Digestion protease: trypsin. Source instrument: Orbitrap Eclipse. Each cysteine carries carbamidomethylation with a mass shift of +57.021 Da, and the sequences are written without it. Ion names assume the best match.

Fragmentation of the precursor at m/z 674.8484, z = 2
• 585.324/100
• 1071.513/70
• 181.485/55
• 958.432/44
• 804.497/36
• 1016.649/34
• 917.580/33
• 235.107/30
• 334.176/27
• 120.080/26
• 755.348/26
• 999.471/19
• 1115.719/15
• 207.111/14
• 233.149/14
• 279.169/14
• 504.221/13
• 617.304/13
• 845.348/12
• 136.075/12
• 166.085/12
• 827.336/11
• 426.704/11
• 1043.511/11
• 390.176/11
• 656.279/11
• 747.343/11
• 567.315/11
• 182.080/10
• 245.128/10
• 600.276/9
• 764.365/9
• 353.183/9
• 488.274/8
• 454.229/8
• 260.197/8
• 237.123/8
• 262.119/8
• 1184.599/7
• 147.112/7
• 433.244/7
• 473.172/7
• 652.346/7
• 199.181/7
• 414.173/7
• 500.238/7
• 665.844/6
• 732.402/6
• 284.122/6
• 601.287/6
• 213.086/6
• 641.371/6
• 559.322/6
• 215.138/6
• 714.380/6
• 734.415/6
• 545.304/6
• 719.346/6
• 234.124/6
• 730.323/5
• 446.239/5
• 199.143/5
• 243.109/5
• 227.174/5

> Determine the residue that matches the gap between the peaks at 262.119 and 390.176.
Peak-to-peak difference 128.057; matches glutamine (Q), residue mass 128.059.

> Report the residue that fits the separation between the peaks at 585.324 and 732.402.
The difference is 147.078, which corresponds to phenylalanine (F), residue mass 147.068.

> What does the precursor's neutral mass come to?
It comes to 1347.682 Da, via (m/z − 1.00728) × 2.

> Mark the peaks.
120.080  imm F
215.138  y2-H2O+
233.149  y2+
234.124  a2+
262.119  b2+
353.183  internal PPSA
390.176  b3+
454.229  internal PPSAT
488.274  y5+
504.221  b4+
567.315  y6-H2O+
585.324  y6+
600.276  b5-NH3+
617.304  b5+
665.844  prec-H2O++
714.380  y7-H2O+
732.402  y7+
747.343  b6-NH3+
764.365  b6+

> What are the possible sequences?
NFQNIFPPSATL
Confidence: 99%

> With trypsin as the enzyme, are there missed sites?
None present.

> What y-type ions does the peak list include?
y2, y5, y6 and y7.

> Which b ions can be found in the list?
b2, b3, b4, b5 and b6.